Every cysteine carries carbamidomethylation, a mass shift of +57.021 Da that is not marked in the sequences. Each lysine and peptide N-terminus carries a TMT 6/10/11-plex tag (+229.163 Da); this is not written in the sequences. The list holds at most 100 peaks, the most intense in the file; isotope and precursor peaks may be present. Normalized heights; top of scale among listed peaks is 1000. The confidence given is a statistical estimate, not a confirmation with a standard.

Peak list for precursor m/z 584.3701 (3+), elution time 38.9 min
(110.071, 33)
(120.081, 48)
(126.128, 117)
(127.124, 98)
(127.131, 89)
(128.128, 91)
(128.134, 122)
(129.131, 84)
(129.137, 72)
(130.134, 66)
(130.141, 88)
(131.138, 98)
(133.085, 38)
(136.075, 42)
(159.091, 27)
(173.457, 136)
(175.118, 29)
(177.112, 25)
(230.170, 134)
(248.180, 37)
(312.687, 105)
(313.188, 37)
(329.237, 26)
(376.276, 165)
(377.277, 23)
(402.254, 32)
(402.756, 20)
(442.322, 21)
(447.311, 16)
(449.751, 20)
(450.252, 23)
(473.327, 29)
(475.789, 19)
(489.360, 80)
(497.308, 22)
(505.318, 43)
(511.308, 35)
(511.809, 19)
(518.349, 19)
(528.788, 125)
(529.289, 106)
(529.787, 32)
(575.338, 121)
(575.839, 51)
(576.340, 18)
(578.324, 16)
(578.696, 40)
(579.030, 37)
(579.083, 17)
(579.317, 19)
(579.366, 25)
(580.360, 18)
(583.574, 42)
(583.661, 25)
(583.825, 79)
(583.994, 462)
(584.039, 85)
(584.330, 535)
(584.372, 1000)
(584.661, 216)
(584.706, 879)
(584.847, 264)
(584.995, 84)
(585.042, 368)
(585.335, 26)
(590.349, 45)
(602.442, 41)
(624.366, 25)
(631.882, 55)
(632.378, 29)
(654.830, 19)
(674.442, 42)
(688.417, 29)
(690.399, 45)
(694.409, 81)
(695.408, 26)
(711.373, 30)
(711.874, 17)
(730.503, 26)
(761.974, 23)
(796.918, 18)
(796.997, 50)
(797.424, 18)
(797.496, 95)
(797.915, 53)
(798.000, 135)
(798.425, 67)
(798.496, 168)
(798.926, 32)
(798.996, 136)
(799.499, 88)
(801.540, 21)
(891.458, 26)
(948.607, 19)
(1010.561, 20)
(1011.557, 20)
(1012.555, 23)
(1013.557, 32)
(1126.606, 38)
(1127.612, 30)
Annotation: [(120.081, "imm(F)"), (126.128, "tag reporter"), (127.124, "tag reporter"), (127.131, "tag reporter"), (128.128, "tag reporter"), (128.134, "tag reporter"), (129.131, "tag reporter"), (129.137, "tag reporter"), (130.134, "tag reporter"), (130.141, "tag reporter"), (131.138, "tag reporter"), (230.170, "tag ion"), (313.188, "AQI internal"), (376.276, "y1"), (377.277, "y1+i"), (402.254, "b3²⁺"), (402.756, "b3²⁺+i"), (475.789, "b4²⁺"), (489.360, "y2"), (511.308, "b5²⁺"), (511.809, "b5²⁺+i"), (575.338, "b6²⁺"), (575.839, "b6²⁺+i"), (576.340, "b6²⁺+2i"), (578.696, "parent-NH3³⁺"), (579.030, "parent-NH3³⁺+i"), (579.366, "parent-NH3³⁺+2i"), (584.372, "parent³⁺"), (584.706, "parent³⁺+i"), (585.042, "parent³⁺+2i"), (602.442, "y3"), (631.882, "b7²⁺"), (632.378, "b7²⁺+i"), (688.417, "b8²⁺"), (730.503, "y4"), (801.540, "y5"), (948.607, "y6")]
Match: SKEFAQIIK
Confidence: 0.99
Calculated monoisotopic mass: 1750.0961 Da | Precursor mass error: -4.4 ppm | Intensity explained: 50% | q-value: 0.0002 | From protein: Fumarate hydratase, mitochondrial (FH, P07954)

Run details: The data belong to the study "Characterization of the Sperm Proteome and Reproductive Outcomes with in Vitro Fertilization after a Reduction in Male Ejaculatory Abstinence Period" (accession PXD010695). The sample material stems from Homo sapiens. Sample details: material: sperm from semen; clinical group: normal. The digest was prepared with trypsin. Data were collected with HCD fragmentation on Orbitrap Fusion.